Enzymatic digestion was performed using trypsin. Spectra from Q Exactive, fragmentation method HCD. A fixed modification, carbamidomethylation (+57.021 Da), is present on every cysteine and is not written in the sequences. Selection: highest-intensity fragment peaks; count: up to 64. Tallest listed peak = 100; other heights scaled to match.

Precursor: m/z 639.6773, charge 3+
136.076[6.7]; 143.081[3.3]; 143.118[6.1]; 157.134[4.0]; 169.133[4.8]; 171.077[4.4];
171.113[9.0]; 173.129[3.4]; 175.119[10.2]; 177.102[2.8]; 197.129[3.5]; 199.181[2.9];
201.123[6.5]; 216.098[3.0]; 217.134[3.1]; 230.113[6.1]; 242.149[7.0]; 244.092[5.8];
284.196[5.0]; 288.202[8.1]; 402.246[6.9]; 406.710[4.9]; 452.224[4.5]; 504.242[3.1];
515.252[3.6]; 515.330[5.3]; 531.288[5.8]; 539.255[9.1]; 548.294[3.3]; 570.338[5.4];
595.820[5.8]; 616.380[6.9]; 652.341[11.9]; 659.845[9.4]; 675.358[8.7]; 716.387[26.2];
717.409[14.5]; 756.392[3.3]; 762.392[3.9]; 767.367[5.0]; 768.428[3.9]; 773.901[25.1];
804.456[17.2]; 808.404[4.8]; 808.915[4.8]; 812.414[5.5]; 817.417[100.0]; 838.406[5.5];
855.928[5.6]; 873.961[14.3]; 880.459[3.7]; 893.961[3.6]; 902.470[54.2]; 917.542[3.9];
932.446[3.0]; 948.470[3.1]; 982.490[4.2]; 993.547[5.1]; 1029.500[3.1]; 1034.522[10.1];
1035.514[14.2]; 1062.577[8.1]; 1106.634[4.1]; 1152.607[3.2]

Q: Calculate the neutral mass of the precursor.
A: The value is 1916.010 Da, the product of (m/z − 1.00728) and 3.

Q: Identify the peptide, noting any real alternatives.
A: LGISDLQRPVADLSGGYR (prob. 0.99)

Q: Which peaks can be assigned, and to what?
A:
  136.076 imm(Y)
  143.118 a2
  169.133 internal-PV-28
  171.113 b2
  173.129 internal-IS-28
  175.119 y1
  197.129 internal-PV
  201.123 internal-IS
  242.149 internal-LQ
  284.196 b3
  452.224 y4
  539.255 y5
  595.820 y11^2
  652.341 y6
  659.845 y12^2
  716.387 y13^2
  767.367 y7
  773.901 y14^2
  808.404 y15-18^2
  817.417 y15^2
  838.406 y8
  873.961 y16^2
  893.961 y17-17^2
  902.470 y17^2
  1034.522 y10

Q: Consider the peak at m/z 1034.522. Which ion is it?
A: m/z 1034.522 represents y10, namely the last 10 residues (PVADLSGGYR), charge 1+.

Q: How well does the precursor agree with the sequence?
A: Calc. m/z 639.6778, error -0.8 ppm.

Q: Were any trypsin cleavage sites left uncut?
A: Count: 0.

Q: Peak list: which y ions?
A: y1, y4, y5, y6, y7, y8, y10, y11, y12, y13, y14, y15, y16 and y17.